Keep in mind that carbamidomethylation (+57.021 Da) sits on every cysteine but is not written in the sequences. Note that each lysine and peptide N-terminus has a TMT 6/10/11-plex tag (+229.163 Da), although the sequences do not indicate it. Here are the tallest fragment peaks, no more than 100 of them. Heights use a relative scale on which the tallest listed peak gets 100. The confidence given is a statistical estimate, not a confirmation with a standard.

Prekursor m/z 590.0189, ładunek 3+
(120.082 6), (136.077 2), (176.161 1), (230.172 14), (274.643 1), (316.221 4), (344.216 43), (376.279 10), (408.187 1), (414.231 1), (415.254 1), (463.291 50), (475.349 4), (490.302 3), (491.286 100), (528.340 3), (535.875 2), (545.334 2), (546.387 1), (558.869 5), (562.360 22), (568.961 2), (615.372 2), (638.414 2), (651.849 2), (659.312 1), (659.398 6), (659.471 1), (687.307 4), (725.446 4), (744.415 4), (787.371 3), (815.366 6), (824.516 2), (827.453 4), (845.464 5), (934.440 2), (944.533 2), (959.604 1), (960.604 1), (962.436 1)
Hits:
#1 ANLSETVVSYVK (confidence 90%)
Modified residues: only the fixed ones
Calculated mass: 1767.0184 Da
Explained intensity: 18%
Bond coverage: 10 of 11
Neutral mass: 1767.035 Da
Order taken from the database: A1-N2
Ion assignments: y1+ 376.279 | y2+ 475.349 | y3+ 638.414 | y4+ 725.446 | y5+ 824.516 | b2+ 415.254 | b3+ 528.340 | b4+ 615.372 | b5+ 744.415 | b6+ 845.464 | b7+ 944.533 | b6-H2O+ 827.453 | imm(Y) 136.077 | whole tag 230.172

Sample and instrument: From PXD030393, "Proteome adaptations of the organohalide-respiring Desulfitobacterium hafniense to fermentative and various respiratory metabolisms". The sample was sourced from Desulfitobacterium hafniense DCB-2. The sample: strain: DCB-2; material: cells; extract: OFF-Gel peptide fraction; fraction: 07. Proteins were digested with trypsin. These are HCD spectra acquired on Orbitrap Fusion Lumos.